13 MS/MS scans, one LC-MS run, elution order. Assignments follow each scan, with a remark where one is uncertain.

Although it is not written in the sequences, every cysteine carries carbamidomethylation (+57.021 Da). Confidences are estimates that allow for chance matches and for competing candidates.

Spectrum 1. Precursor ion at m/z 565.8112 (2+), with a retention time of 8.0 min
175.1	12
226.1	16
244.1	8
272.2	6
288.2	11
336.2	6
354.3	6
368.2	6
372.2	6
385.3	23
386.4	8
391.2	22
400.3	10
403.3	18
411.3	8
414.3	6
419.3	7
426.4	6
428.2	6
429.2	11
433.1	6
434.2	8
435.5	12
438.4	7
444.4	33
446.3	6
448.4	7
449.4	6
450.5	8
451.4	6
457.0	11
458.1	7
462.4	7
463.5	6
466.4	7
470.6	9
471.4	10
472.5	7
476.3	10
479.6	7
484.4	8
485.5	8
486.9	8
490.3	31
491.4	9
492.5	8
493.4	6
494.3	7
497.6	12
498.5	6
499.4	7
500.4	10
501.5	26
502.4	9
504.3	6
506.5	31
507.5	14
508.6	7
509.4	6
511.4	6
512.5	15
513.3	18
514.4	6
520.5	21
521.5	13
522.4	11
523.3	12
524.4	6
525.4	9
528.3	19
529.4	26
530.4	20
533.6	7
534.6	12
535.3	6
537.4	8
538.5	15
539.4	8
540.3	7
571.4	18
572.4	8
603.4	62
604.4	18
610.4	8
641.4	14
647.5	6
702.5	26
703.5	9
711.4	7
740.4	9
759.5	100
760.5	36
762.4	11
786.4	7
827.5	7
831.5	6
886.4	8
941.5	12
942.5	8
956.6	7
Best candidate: GADKGVLVTDR, probability 99%
Labelled peaks:
m/z 175.1: y1+
m/z 226.1: b3-H2O+
m/z 244.1: b3+
m/z 272.2: y2-H2O+
m/z 354.3: b4-H2O+
m/z 372.2: b4+
m/z 391.2: y3+
m/z 411.3: b5-H2O+
m/z 429.2: b5+
m/z 444.4: y8++
m/z 490.3: y4+
m/z 491.4: y4+ iso1
m/z 528.3: b6+
m/z 603.4: y5+
m/z 604.4: y5+ iso1
m/z 641.4: b7+
m/z 702.5: y6+
m/z 703.5: y6+ iso1
m/z 740.4: b8+
m/z 759.5: y7+
m/z 760.5: y7+ iso1
m/z 956.6: b10+

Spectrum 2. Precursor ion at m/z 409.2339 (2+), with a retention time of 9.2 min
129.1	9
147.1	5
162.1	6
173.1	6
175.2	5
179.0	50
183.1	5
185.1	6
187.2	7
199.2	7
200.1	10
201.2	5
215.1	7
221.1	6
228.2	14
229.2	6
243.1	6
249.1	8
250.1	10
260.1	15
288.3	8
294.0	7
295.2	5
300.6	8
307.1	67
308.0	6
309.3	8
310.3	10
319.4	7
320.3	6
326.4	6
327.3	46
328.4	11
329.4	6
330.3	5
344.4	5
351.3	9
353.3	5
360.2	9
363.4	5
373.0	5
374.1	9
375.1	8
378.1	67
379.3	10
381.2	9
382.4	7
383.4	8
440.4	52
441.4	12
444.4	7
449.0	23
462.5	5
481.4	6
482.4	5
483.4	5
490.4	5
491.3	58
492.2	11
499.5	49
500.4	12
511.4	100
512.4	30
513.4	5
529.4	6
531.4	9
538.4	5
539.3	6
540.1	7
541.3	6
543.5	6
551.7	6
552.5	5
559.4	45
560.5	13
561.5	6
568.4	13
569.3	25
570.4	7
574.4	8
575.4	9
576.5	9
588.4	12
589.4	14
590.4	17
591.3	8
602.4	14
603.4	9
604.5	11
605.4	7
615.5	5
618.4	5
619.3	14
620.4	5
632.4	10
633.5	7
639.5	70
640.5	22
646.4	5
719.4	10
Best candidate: KVVLAGAC, probability 99%
Labelled peaks:
m/z 179.0: y1+
m/z 200.1: a2+
m/z 228.2: b2+
m/z 250.1: y2+
m/z 307.1: y3+
m/z 309.3: b3-H2O+
m/z 310.3: b3-NH3+
m/z 327.3: b3+
m/z 378.1: y4+
m/z 379.3: y4+ iso1
m/z 440.4: b4+
m/z 441.4: b4+ iso1
m/z 491.3: y5+
m/z 492.2: y5+ iso1
m/z 511.4: b5+
m/z 512.4: b5+ iso1
m/z 568.4: b6+
m/z 590.4: y6+
m/z 591.3: y6+ iso1
m/z 639.5: b7+
m/z 640.5: b7+ iso1

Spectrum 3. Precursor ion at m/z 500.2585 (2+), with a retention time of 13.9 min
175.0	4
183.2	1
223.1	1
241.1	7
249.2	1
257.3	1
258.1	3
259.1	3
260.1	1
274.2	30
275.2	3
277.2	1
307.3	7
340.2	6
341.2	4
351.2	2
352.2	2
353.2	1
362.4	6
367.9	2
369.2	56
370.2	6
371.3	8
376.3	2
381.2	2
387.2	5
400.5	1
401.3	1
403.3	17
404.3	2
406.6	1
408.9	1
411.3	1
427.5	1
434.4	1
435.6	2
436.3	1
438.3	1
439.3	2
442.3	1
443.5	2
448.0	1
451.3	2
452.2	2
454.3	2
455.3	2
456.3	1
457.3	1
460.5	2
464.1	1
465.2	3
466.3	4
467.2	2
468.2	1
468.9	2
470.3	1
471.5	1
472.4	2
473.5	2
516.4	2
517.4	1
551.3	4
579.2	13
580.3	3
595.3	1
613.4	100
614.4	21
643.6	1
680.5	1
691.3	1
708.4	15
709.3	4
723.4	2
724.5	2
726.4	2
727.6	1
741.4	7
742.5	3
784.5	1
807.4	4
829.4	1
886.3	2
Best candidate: SSPDPLQ(deam)VR, probability 99%
Labelled peaks:
m/z 274.2: y2+
m/z 307.3: y5++
m/z 369.2: b4-H2O+
m/z 387.2: b4+
m/z 403.3: y3+
m/z 404.3: y3+ iso1
m/z 466.3: b5-H2O+
m/z 467.2: b5-H2O+ iso1
m/z 516.4: y4+
m/z 579.2: b6-H2O+
m/z 580.3: b6-H2O+ iso1
m/z 613.4: y5+
m/z 614.4: y5+ iso1
m/z 708.4: b7-H2O+

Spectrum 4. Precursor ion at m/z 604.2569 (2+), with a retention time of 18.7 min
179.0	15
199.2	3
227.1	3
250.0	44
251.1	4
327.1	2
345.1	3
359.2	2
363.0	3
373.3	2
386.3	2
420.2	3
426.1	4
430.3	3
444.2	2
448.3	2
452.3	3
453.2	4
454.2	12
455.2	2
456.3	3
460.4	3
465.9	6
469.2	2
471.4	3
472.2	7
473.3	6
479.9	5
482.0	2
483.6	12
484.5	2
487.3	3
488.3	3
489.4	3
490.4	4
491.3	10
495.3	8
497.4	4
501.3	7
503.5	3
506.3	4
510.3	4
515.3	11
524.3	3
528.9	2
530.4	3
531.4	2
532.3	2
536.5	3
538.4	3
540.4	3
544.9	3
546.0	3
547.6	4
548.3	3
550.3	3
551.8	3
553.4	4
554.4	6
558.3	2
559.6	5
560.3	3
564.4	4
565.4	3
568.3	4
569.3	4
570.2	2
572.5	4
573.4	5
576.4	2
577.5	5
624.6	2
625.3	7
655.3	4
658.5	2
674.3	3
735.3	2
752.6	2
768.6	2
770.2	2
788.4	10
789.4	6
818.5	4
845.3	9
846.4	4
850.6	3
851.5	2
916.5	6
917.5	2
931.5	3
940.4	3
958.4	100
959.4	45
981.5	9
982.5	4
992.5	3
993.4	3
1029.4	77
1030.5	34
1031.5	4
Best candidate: VTHGDDYGIAC, probability 99%
Labelled peaks:
m/z 179.0: y1+
m/z 250.0: y2+
m/z 345.1: y3-H2O+
m/z 420.2: y4+
m/z 515.3: b10++
m/z 625.3: b6+
m/z 788.4: b7+
m/z 789.4: b7+ iso1
m/z 845.3: b8+
m/z 846.4: b8+ iso1
m/z 940.4: b9-H2O+
m/z 958.4: b9+
m/z 959.4: b9+ iso1
m/z 1029.4: b10+
m/z 1030.5: b10+ iso1

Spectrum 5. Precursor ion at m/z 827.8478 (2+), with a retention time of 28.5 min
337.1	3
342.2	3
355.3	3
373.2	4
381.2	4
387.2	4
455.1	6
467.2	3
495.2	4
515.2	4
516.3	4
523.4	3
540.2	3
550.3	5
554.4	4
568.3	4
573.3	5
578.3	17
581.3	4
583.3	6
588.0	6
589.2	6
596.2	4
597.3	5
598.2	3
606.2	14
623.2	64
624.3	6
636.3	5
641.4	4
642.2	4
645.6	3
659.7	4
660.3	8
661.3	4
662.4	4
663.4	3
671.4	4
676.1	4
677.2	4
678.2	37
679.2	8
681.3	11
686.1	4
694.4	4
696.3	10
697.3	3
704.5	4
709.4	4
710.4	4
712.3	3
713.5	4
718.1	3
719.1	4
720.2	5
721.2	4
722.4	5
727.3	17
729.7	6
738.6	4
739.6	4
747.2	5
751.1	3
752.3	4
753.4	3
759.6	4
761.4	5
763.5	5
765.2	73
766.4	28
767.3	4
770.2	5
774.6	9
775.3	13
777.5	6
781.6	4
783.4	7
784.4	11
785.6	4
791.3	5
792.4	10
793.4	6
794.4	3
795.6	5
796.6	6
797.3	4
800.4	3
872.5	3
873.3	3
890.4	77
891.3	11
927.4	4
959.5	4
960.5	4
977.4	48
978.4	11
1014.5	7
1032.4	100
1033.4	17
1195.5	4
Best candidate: KNCGYPGISPEDCAS, probability 99%
Labelled peaks:
m/z 337.1: y3+
m/z 606.2: b5-NH3+
m/z 623.2: b5+
m/z 624.3: b5+ iso1
m/z 678.2: y6+
m/z 679.2: y6+ iso1
m/z 720.2: b6+
m/z 747.2: y7-H2O+
m/z 765.2: y7+
m/z 766.4: y7+ iso1
m/z 775.3: b14++
m/z 890.4: b8+
m/z 891.3: b8+ iso1
m/z 959.5: b9-H2O+
m/z 977.4: b9+
m/z 978.4: b9+ iso1
m/z 1032.4: y10+
m/z 1033.4: y10+ iso1
m/z 1195.5: y11+

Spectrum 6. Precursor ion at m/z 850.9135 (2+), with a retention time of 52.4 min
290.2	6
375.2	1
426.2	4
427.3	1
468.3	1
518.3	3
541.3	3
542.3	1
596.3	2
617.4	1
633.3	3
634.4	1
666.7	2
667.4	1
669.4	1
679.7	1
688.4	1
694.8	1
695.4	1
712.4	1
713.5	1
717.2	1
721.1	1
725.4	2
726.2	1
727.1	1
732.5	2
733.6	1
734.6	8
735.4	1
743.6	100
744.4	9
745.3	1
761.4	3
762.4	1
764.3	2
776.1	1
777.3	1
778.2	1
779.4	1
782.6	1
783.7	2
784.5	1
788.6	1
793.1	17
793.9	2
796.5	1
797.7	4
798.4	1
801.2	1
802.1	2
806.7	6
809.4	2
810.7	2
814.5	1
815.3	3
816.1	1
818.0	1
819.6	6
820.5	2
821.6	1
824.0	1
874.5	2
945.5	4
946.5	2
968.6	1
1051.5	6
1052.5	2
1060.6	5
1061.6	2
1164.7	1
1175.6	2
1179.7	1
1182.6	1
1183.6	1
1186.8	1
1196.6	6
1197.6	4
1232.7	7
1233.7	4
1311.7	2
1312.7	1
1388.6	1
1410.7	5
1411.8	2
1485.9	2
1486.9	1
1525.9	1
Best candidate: DVPGVGDDALKDLDDR as its M+1 isotope, probability 99%
Labelled peaks:
m/z 290.2: y2+
m/z 518.3: y4+
m/z 633.3: y5+
m/z 634.4: y5+ iso1
m/z 743.6: y14++
m/z 761.4: y6+
m/z 762.4: y6+ iso1
m/z 793.1: y15++
m/z 945.5: y8+
m/z 946.5: y8+ iso1
m/z 1060.6: y9+
m/z 1061.6: y9+ iso1
m/z 1232.7: y11+
m/z 1233.7: y11+ iso1
m/z 1410.7: b14+
m/z 1411.8: b14+ iso1

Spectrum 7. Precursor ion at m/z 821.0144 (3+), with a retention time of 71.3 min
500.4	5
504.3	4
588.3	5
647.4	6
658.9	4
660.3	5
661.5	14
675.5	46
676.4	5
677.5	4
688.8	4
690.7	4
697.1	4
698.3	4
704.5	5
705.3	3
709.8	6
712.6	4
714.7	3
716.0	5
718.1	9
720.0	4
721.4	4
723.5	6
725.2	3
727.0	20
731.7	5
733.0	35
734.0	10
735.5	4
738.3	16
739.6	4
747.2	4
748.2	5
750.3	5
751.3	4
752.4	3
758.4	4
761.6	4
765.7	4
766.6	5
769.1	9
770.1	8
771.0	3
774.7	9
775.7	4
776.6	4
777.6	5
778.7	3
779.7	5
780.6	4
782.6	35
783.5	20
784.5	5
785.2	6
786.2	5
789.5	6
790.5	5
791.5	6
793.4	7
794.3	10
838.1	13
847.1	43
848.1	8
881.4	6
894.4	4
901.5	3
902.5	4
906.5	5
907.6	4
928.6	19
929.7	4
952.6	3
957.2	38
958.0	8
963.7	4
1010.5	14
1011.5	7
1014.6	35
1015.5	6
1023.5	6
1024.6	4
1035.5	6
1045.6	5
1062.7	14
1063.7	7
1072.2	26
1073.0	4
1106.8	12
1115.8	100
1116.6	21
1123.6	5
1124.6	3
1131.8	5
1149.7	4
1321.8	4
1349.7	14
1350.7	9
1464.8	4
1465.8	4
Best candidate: ACSDN(deam)GYEVDPEISEFFSTHR, probability 95%
Labelled peaks:
m/z 647.4: y5+
m/z 675.5: y11++
m/z 733.0: y12++
m/z 769.1: b7+
m/z 782.6: y13++
m/z 794.3: y6+
m/z 838.1: y14-H2O++
m/z 847.1: y14++
m/z 928.6: y15++
m/z 957.2: y16++
m/z 1010.5: y8+
m/z 1011.5: y8+ iso1
m/z 1014.6: y17++
m/z 1072.2: y18++
m/z 1115.8: y19++
m/z 1123.6: y9+
m/z 1124.6: y9+ iso1
m/z 1349.7: y11+
m/z 1350.7: y11+ iso1

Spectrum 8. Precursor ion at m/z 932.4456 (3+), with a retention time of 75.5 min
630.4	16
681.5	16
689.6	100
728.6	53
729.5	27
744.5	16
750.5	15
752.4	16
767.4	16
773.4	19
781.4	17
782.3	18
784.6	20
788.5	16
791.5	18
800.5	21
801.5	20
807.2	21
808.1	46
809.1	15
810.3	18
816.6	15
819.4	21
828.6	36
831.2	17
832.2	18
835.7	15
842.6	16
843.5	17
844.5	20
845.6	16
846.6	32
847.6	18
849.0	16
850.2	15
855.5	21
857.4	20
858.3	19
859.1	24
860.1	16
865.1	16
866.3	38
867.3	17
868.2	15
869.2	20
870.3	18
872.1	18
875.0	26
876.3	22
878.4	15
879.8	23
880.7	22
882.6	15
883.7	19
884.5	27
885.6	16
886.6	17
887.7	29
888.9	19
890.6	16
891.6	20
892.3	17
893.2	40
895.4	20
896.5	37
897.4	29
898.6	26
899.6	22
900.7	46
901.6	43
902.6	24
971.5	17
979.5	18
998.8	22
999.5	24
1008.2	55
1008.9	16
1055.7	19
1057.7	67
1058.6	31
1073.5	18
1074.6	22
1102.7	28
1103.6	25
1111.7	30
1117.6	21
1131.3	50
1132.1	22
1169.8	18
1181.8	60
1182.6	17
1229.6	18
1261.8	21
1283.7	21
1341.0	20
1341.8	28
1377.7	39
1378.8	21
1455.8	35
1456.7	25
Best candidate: IN(deam)GFTFVETEYDPYTNEVKEIER as its M+1 isotope, probability 85%
Labelled peaks:
m/z 689.6: y11++
m/z 773.4: y6+
m/z 828.6: y13++
m/z 893.2: y14++
m/z 1008.2: y16++
m/z 1057.7: y17++
m/z 1117.6: y9+
m/z 1131.3: y18++
m/z 1181.8: y19++
m/z 1283.7: y21++
m/z 1377.7: y11+
m/z 1378.8: y11+ iso1

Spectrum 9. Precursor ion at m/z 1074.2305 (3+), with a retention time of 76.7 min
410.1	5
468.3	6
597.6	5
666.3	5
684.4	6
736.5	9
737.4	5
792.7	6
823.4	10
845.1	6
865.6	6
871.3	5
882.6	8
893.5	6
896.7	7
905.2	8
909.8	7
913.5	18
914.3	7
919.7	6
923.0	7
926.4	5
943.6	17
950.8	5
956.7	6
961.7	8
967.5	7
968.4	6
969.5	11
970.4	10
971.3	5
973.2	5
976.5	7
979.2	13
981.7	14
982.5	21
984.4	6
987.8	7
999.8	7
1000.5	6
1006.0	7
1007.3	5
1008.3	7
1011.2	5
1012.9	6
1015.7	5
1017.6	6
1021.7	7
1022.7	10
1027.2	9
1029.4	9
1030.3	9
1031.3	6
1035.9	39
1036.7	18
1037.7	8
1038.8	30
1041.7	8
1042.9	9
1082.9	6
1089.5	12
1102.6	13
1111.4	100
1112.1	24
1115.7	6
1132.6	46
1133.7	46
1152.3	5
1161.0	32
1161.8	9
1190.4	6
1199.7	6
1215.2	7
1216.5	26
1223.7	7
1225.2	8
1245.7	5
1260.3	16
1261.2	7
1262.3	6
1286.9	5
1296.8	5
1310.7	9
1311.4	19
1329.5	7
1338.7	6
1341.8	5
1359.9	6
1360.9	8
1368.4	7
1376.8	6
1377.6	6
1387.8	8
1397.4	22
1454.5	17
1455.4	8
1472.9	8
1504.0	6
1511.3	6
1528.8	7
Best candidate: QAIDGDTAQVGPQISEHLNIPVISYAQNLK as its M+1 isotope, probability 85% / QAIDGDTAQVGPQ(deam)ISEHLNIPVISYAQNLK, probability 5%
The extra dalton could be deamidation or an isotope peak.
Labelled peaks for the first candidate:
m/z 468.3: b5-NH3+
m/z 736.5: y6+
m/z 737.4: y6+ iso1
m/z 823.4: y7+
m/z 913.5: y16++
m/z 979.2: b19-H2O++
m/z 982.5: b10-NH3+
m/z 1017.6: y9-H2O+
m/z 1035.9: y9+ or b20-H2O++
m/z 1111.4: y20++
m/z 1132.6: y10+
m/z 1133.7: b22-H2O++
m/z 1161.0: y21++
m/z 1245.7: y11+
m/z 1260.3: y23++
m/z 1310.7: y24++
m/z 1341.8: y12-H2O+
m/z 1368.4: y25++
m/z 1376.8: b14-H2O+
m/z 1454.5: y27++
m/z 1472.9: y13+

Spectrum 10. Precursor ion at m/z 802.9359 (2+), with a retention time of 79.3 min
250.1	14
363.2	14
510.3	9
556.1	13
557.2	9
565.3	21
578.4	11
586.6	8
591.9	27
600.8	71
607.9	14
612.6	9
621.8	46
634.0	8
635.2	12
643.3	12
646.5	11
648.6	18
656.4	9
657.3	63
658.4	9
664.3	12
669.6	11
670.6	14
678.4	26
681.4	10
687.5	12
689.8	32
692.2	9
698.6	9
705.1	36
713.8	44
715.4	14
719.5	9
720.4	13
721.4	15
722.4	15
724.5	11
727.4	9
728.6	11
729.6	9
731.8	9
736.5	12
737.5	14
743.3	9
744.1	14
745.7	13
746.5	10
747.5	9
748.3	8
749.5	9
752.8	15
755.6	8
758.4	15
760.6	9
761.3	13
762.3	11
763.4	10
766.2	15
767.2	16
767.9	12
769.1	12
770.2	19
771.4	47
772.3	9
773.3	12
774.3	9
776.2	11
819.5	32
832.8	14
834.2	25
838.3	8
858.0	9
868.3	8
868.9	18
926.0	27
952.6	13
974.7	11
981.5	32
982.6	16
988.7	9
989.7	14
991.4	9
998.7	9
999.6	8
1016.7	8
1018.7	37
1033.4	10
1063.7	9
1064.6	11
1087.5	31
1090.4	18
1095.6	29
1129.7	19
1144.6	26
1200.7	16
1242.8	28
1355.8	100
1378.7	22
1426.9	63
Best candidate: IISFGPRPLNFLAC, probability 99%
Labelled peaks:
m/z 250.1: y2+
m/z 363.2: y3+
m/z 510.3: y4+
m/z 621.8: b11++
m/z 646.5: y11++
m/z 689.8: y12++
m/z 713.8: b13++
m/z 771.4: b7+
m/z 772.3: b7+ iso1
m/z 981.5: b9+
m/z 982.6: b9+ iso1
m/z 1087.5: y9+
m/z 1095.6: b10+
m/z 1144.6: y10+
m/z 1242.8: b11+
m/z 1355.8: b12+
m/z 1378.7: y12+
m/z 1426.9: b13+

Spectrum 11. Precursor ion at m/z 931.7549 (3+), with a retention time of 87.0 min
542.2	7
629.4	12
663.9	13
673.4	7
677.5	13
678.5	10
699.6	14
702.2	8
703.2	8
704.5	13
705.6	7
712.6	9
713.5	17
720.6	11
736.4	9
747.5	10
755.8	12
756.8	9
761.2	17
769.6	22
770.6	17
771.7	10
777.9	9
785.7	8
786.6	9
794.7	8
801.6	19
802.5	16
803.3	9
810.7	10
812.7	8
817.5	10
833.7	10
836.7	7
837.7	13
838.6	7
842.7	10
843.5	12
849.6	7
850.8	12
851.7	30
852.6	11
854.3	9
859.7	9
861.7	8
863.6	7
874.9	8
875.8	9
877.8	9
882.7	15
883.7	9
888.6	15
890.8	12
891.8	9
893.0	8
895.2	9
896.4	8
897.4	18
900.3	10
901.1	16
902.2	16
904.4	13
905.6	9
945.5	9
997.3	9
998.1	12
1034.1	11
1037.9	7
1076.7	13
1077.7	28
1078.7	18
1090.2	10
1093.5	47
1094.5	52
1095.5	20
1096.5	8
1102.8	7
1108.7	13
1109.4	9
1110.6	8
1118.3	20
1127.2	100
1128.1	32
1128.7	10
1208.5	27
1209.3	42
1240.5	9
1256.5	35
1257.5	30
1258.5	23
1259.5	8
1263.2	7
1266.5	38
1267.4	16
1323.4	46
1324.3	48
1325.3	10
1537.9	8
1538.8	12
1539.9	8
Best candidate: DRDIAMVFQNYALYPHMSVYDNM, probability 99%
Labelled peaks:
m/z 542.2: y4+
m/z 677.5: b11++
m/z 769.6: b13++
m/z 859.7: y14++
m/z 997.3: y16++
m/z 1076.7: b9+
m/z 1093.5: y9+
m/z 1256.5: y10+
m/z 1257.5: y10+ iso1
m/z 1537.9: b13+

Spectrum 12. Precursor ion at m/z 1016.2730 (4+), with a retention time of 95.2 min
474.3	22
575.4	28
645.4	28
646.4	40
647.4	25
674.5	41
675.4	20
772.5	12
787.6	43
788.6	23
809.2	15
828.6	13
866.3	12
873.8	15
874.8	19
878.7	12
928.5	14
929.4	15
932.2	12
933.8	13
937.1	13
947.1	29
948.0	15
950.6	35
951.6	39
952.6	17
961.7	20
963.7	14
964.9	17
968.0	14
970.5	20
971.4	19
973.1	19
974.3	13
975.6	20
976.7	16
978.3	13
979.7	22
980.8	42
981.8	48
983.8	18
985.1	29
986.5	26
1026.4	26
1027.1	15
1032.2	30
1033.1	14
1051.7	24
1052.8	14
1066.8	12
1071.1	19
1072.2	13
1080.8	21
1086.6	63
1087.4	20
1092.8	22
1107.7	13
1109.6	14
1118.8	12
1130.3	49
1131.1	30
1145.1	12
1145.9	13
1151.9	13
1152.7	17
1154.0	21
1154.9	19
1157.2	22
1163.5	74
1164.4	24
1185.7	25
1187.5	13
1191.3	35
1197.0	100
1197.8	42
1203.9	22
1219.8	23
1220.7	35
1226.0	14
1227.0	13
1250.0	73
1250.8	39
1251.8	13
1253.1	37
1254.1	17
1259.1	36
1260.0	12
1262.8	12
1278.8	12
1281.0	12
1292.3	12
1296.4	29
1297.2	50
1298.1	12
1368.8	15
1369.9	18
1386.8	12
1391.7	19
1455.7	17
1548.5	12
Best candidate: WLHGNEELSPESYLVFEPLKEPGEGATTYLVTSVLR as its M+1 isotope, probability 85%
Labelled peaks:
m/z 474.3: y4+
m/z 575.4: y5+
m/z 674.5: y6+
m/z 675.4: y6+ iso1
m/z 787.6: y7+
m/z 788.6: y7+ iso1
m/z 828.6: b14++
m/z 866.3: b7+
m/z 950.6: y8+
m/z 951.6: b16++
m/z 1051.7: y9+
m/z 1052.8: y9+ iso1
m/z 1080.8: y20++
m/z 1130.3: b30+++
m/z 1152.7: y10+
m/z 1163.5: b10+
m/z 1164.4: b10+ iso1
m/z 1197.0: b32+++
m/z 1203.9: y22++
m/z 1250.0: b21++
m/z 1262.8: y12-H2O+

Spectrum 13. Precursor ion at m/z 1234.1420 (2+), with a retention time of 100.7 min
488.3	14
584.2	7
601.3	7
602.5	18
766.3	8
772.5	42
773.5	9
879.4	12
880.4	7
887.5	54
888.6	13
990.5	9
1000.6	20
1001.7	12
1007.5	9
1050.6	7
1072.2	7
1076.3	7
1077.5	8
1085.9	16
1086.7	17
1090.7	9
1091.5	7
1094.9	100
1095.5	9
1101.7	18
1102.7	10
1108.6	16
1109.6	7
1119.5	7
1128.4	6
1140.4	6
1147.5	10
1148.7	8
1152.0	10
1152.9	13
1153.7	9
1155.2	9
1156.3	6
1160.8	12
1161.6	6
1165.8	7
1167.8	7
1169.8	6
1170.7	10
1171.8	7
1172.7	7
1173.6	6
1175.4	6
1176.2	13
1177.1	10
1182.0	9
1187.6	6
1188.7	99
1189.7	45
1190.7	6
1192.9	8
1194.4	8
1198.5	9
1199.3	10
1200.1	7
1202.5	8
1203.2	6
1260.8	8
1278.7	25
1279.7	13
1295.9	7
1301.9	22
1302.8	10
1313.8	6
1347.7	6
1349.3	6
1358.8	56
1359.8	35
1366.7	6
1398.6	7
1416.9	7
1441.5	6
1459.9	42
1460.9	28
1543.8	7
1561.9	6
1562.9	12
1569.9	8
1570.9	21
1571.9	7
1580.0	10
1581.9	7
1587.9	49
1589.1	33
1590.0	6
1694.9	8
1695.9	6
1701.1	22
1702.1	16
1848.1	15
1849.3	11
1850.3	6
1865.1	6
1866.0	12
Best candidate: N(deam)YPNEFIQTGISTIDGLNTLVR as its M+1 isotope, probability 50% / NYPN(deam)EFIQTGISTIDGLNTLVR as its M+1 isotope, probability 40%
Labelled peaks for the first candidate:
m/z 488.3: y4+
m/z 601.3: b5-H2O+
m/z 602.5: y5+
m/z 766.3: b6+
m/z 772.5: y7+
m/z 773.5: y7+ iso1
m/z 879.4: b7+
m/z 880.4: b7+ iso1
m/z 887.5: y8+
m/z 888.6: y8+ iso1
m/z 990.5: b8-NH3+
m/z 1000.6: y9+
m/z 1001.7: y9+ iso1
m/z 1007.5: b8+
m/z 1090.7: b9-H2O+
m/z 1094.9: y20++
m/z 1101.7: y10+
m/z 1102.7: y10+ iso1
m/z 1108.6: b9+
m/z 1109.6: b9+ iso1
m/z 1147.5: b10-H2O+
m/z 1170.7: y11-H2O+
m/z 1176.2: y21++
m/z 1188.7: y11+
m/z 1189.7: y11+ iso1
m/z 1260.8: b11-H2O+
m/z 1278.7: b11+
m/z 1279.7: b11+ iso1
m/z 1301.9: y12+
m/z 1302.8: y12+ iso1
m/z 1347.7: b12-H2O+
m/z 1358.8: y13+
m/z 1359.8: y13+ iso1
m/z 1459.9: y14+
m/z 1460.9: y14+ iso1
m/z 1561.9: b14-H2O+
m/z 1562.9: b14-NH3+
m/z 1569.9: y15-H2O+
m/z 1570.9: y15-NH3+
m/z 1571.9: y15-NH3+ iso1
m/z 1580.0: b14+
m/z 1587.9: y15+
m/z 1589.1: y15+ iso1
m/z 1694.9: b15+
m/z 1695.9: b15+ iso1
m/z 1701.1: y16+
m/z 1702.1: y16+ iso1
m/z 1848.1: y17+
m/z 1849.3: y17+ iso1
m/z 1865.1: b17+

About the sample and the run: Experimental condition: organism: Mus musculus gut microbiota; material: stool; treatment: 15N-labelled diet; mixture: labelled sample plus unlabelled day 0 reference. The protein sample was treated with trypsin for digestion. The peptide ions were fragmented by CID; the mass spectrometer was LTQ Orbitrap Elite. Fragment tolerance: 0.5 m/z.